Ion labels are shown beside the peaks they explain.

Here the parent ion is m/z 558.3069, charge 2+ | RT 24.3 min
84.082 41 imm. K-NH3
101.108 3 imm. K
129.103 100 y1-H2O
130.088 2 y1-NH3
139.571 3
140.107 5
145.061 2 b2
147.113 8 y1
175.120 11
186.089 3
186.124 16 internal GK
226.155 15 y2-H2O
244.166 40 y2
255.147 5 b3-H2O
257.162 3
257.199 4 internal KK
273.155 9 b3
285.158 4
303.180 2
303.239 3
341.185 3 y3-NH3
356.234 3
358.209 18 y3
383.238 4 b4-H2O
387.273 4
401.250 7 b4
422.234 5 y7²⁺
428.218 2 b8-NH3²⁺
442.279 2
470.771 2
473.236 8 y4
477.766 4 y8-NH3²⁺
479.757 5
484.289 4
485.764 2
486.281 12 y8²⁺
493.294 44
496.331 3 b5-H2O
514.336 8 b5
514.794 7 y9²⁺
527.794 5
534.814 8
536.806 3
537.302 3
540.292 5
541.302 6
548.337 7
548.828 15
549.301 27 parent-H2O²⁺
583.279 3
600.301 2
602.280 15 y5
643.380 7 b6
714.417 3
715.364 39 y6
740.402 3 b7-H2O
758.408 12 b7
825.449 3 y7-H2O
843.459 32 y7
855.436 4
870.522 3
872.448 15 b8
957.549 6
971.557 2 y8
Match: SGKKLEDNPK
How sure: 99%
Molecular formula: C47H82N14O17
Theoretical neutral mass: 1114.5982 Da
Mass error: +0.9 ppm
Protein's organism: Homo sapiens
Order taken from the database: none

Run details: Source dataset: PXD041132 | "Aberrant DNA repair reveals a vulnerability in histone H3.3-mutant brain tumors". Sample organism: Homo sapiens. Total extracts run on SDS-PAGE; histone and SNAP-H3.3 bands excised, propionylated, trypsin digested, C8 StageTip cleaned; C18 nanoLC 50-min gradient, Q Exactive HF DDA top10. Recorded for this sample: strain: U2OS; material: cells (histone gel bands from total extract). Proteins were cut into peptides with trypsin. Acquisition: HCD on Q Exactive HF.